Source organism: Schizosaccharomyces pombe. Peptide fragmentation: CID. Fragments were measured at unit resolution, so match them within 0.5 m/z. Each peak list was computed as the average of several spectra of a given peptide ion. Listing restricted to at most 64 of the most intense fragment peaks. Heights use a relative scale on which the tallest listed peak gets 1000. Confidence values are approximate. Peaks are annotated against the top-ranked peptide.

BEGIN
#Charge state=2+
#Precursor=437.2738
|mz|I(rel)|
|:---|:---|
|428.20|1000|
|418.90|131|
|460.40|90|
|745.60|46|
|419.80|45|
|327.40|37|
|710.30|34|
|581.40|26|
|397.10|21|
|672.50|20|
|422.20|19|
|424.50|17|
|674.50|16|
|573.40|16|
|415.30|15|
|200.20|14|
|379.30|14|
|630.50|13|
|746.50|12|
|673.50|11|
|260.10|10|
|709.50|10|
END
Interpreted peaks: y4 (460.40); y7 +ATI (745.60); b2 +QA (200.20); b7-18 (709.50); p-18(2+) (428.20); y7 M+1 (746.50)
Sequences that fit:
1. QATISLIK, very high
Intensity explained: 72% | Organism: Schizosaccharomyces pombe | Order taken from the database: T3-I4, S5-K8